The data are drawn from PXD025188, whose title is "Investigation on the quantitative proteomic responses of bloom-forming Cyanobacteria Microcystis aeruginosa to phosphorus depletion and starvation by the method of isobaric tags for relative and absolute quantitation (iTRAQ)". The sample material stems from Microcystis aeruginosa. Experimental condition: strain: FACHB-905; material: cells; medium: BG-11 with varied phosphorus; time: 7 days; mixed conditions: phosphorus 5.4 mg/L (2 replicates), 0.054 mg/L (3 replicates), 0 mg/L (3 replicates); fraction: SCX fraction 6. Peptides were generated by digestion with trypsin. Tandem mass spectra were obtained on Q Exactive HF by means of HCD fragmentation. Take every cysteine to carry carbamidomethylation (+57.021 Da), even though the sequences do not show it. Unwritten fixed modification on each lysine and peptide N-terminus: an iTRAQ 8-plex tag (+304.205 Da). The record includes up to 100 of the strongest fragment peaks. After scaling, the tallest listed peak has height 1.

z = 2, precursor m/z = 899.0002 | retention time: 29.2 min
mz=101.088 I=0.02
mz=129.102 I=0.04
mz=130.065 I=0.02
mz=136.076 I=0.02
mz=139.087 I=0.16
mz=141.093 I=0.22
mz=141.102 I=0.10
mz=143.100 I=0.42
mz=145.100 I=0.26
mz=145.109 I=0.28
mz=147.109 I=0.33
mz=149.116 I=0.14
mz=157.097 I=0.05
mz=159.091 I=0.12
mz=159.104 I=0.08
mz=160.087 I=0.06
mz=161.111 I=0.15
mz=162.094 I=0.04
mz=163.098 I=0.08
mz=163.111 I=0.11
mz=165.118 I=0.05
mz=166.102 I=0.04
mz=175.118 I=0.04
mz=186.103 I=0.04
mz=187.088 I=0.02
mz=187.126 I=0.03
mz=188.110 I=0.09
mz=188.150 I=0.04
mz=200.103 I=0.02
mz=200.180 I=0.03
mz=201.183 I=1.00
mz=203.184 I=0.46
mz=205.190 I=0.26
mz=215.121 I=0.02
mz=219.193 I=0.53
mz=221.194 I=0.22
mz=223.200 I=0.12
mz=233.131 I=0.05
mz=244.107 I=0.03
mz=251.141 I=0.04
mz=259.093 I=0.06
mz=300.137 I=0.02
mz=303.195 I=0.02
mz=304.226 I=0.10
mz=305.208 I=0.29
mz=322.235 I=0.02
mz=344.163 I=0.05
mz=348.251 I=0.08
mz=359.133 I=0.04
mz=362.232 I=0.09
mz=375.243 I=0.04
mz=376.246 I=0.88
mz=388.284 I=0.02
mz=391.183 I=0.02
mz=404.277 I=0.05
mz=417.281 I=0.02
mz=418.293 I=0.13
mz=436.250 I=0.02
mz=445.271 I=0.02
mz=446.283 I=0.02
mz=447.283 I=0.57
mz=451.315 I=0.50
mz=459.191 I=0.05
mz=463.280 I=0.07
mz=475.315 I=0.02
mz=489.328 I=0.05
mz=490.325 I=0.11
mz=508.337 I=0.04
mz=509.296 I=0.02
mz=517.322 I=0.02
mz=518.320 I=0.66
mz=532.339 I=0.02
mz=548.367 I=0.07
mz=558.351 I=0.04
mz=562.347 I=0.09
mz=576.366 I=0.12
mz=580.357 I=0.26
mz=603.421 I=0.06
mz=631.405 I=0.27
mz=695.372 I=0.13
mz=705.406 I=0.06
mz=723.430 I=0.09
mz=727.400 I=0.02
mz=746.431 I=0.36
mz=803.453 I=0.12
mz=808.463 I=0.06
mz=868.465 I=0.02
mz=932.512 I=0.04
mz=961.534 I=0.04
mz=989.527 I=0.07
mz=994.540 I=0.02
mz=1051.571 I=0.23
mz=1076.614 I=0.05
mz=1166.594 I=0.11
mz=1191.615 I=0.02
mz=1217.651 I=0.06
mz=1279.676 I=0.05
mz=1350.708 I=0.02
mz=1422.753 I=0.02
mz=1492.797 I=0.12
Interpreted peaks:
b1: 376.246
b3: 518.320
b2: 447.283
y1: 451.315
b5: 746.431
tag ion: 305.208
b4: 631.405
y2: 580.357
y6: 1051.571
b6: 803.453
imm W: 159.091
y7: 1166.594
a3: 490.325
y2-H2O: 562.347
a1: 348.251
b7: 989.527
b9: 1217.651
y4: 808.463
y8: 1279.676
N(+0.98)GW internal: 359.133
a7: 961.534
y5: 994.540
y9: 1350.708
First choice: AAALN(+0.98)GWIDEK, probability 99%
Modifications: deamidation on N5 | Chemical formula: C67[13C]14H129N19[15N]2O24 | Precursor error: -4.0 ppm | Share of listed intensity explained: 40% | Cleavages seen: 9 of 10 | From protein: Delta-aminolevulinic acid dehydratase (hemB, B0JQT0) | Observed mass: 1795.986 Da | Order not fixed by the main ion series: I8-D9